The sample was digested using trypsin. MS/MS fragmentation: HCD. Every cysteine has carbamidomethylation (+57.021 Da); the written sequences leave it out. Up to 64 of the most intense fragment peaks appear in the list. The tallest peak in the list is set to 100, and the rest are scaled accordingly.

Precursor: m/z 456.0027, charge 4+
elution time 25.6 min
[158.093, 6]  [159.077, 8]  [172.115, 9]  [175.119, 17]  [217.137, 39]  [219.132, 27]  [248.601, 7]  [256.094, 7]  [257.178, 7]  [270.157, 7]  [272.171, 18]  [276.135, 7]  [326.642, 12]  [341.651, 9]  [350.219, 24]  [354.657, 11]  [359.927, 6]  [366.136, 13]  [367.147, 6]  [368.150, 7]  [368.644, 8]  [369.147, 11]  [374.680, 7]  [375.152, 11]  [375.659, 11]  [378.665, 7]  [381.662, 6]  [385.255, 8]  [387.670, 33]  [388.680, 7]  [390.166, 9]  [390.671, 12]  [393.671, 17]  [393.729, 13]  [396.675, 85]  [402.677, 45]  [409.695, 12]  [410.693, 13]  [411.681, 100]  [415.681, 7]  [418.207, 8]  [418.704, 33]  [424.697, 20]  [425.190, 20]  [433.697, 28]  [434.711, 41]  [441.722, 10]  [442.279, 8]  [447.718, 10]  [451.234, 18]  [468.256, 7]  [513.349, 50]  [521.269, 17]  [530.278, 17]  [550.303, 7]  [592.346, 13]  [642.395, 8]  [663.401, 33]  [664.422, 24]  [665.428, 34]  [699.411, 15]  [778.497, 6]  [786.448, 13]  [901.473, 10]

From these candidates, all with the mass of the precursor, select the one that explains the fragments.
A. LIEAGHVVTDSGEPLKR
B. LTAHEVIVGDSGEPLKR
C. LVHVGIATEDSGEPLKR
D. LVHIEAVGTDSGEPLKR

Option D: LVHIEAVGTDSGEPLKR.

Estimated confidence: 99%
Peaks accounted for: 513.349 is y4, 350.219 is b3, 451.234 is y8++, 521.269 is y10-H2O++, 175.119 is y1, 530.278 is y10++, 699.411 is y6, 786.448 is y7, 393.729 is y7++, 592.346 is b5, 901.473 is y8, 642.395 is y5, 257.178 is y4++, 158.093 is y1-NH3